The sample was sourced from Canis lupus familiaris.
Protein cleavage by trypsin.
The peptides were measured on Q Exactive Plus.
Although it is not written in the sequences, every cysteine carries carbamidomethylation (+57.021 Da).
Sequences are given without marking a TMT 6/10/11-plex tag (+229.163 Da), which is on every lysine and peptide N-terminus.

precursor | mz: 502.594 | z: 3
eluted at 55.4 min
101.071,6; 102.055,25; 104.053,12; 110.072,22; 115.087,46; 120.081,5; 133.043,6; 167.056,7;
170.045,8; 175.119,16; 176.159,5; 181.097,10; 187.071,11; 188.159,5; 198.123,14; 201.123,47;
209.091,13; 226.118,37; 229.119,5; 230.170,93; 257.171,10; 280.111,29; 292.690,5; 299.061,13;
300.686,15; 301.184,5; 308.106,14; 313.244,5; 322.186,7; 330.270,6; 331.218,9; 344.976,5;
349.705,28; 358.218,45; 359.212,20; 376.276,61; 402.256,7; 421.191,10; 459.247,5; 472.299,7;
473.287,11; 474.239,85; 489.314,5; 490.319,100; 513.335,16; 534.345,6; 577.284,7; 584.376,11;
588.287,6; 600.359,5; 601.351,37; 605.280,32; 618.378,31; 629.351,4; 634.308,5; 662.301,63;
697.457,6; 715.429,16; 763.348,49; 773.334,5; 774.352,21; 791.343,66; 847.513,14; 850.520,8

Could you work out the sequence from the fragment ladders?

The precursor ion (m/z 502.594, charge 3+) has a neutral mass of 1504.760 Da.

The y-ion series, read from the C-terminus, with a start of 19.018 (water plus a proton):
y1 376.276: +357.258 = K(+229.16)
y2 490.319: +114.043 = N
y3 618.378: +128.059 = Q
y4 715.429: +97.051 = P
Remainder from the last y ion to MH+: 790.34 = an open gap

In the b series, reading runs from the N-terminus and begins at a proton (1.007):
b1 359.212: +358.205 = E with the terminal +229.16
b2 474.239: +115.027 = D
b3 605.280: +131.041 = M
b4 662.301: +57.021 = G
b5 791.343: +129.042 = E

EDMGEPQNK, calculated mass 1504.760 Da, is the peptide that was matched.

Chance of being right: 99%
Matched peaks: 101.071 [immonium Q], 102.055 [immonium E], 104.053 [immonium M], 187.071 [GE internal], 198.123 [PQ-CO internal], 226.118 [PQ internal], 230.170 [intact tag], 331.218 [a1], 349.705 [y4-NH3 2+], 358.218 [y4 2+], 359.212 [b1], 376.276 [y1], 473.287 [y2-NH3], 474.239 [b2], 490.319 [y2], 577.284 [a3], 601.351 [y3-NH3], 605.280 [b3], 618.378 [y3], 634.308 [a4], 662.301 [b4], 715.429 [y4], 763.348 [a5], 773.334 [b5-H2O], 791.343 [b5]